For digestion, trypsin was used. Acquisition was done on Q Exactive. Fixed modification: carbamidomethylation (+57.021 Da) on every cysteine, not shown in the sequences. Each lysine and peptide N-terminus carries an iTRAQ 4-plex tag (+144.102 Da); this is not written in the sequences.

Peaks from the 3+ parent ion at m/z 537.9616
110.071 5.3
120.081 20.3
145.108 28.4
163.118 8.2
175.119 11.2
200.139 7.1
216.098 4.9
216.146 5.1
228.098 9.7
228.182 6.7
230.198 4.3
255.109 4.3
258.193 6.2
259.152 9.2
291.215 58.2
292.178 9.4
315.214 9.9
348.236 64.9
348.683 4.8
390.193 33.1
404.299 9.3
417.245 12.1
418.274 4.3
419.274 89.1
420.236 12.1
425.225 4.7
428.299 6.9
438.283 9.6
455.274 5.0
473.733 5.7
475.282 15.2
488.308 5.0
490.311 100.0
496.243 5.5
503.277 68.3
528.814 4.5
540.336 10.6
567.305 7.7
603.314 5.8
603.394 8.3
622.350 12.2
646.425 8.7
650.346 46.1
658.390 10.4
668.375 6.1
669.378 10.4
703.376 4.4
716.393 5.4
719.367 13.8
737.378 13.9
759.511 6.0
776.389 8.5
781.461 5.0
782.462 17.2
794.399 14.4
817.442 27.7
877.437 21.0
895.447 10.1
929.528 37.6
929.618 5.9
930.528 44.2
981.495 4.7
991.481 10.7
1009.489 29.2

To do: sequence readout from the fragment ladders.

The 3+ precursor ion, m/z 537.9616, has neutral mass 1610.863 Da.

y series, C-terminal end first, starting from the mass of water plus a proton (19.018):
y1 291.215: +272.197 = K(+144.10)
y2 348.236: +57.021 = G
y3 419.274: +71.038 = A
y4 490.311: +71.037 = A
y5 603.394: +113.083 = L/I
Subtracting the last y ion from MH+: 1008.48 = residues left unassigned

b series read N-terminus first; origin at a proton (1.007):
b1 259.152: +258.145 = N with the terminal +144.10
b2 390.193: +131.041 = M
b3 503.277: +113.084 = L/I
b4 650.346: +147.069 = F
b5 737.378: +87.032 = S
b6 794.399: +57.021 = G
b7 895.447: +101.048 = T
b8 1009.489: +114.042 = N

We match the spectrum to NMLFSGTNIAAGK, calculated mass 1610.869 Da. Telling L from I takes more than these masses.

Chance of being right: 0.99
Explained peaks: 120.081 immonium F; 145.108 tag ion; 216.098 int. TN; 259.152 b1; 291.215 y1; 348.236 y2; 390.193 b2; 419.274 y3; 475.282 a3; 490.311 y4; 503.277 b3; 603.394 y5; 622.350 a4; 650.346 b4; 719.367 b5-H2O; 737.378 b5; 776.389 b6-H2O; 794.399 b6; 877.437 b7-H2O; 895.447 b7; 981.495 a8; 991.481 b8-H2O; 1009.489 b8